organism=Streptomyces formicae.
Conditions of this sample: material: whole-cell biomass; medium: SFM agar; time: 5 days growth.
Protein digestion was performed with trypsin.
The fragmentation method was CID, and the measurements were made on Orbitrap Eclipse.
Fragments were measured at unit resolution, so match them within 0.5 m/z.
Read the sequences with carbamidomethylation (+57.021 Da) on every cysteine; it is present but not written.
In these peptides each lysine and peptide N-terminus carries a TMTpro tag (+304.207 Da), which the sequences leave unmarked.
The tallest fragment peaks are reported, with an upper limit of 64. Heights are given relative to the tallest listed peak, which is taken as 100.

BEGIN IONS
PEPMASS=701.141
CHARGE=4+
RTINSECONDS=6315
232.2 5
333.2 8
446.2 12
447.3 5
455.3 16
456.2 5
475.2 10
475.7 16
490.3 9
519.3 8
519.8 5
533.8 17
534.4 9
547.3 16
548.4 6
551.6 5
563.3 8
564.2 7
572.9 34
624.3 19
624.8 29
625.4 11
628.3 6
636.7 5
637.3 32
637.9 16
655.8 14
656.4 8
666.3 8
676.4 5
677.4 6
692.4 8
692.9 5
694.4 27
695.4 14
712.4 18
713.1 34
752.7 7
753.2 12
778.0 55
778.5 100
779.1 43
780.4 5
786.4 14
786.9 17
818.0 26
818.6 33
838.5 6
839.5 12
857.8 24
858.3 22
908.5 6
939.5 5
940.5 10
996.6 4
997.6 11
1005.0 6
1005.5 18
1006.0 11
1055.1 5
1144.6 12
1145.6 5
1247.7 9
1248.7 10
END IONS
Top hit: DVDKPFLMPIEDVFTITGR
Conf.: almost certain
Not ruled out: n/a
PTMs: only the fixed ones; Intensity explained: 27%; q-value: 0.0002; Source protein: Elongation factor Tu (tuf, A0A291QDM5); Taxon: Streptomyces formicae; Residues the ladder does not order: D1-K4, P5-F6, P9-E11, G18-R19
Peaks accounted for: [(232.2, "y2"), (333.2, "y3"), (446.2, "y4"), (447.3, "y4 iso1"), (533.8, "b4²⁺"), (547.3, "y5"), (548.4, "y5 iso1"), (624.3, "y11²⁺"), (655.8, "b6²⁺"), (676.4, "y6-H2O"), (677.4, "y6-NH3"), (694.4, "y6"), (695.4, "y6 iso1"), (712.4, "b7²⁺"), (778.0, "b8²⁺"), (908.5, "y8"), (1005.5, "b12²⁺"), (1247.7, "y11")]